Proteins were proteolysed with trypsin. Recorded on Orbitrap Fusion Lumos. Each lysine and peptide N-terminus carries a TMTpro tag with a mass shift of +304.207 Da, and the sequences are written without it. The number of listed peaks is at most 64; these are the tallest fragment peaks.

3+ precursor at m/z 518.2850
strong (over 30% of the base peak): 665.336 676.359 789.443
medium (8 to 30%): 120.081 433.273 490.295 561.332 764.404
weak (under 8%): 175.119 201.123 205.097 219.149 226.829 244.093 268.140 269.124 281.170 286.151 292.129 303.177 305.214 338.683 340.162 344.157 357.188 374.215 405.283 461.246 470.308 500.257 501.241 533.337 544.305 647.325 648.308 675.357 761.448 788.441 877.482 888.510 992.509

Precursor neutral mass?
The calculation (m/z − 1.00728) × 3 returns 1551.833 Da.

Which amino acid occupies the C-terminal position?
Residue: arginine (R).

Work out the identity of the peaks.
120.081 (immonium F); 175.119 (y1+); 205.097 (int. FG); 244.093 (int. GAD); 286.151 (y2-NH3+); 292.129 (int. FGS); 303.177 (y2+); 305.214 (intact tag); 344.157 (int. GSAQ); 357.188 (y3-NH3+); 374.215 (y3+); 433.273 (b1+); 461.246 (y4+); 490.295 (b2+); 500.257 (y5-H2O+); 501.241 (y5-NH3+); 533.337 (a3+); 544.305 (b3-NH3+); 561.332 (b3+); 647.325 (y6-H2O+); 648.308 (y6-NH3+); 665.336 (y6+); 676.359 (b4+); 761.448 (a5+); 764.404 (y7+); 789.443 (b5+); 877.482 (y8+); 888.510 (b6+); 992.509 (y9+)

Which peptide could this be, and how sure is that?
QGADIVFGSAQR 99%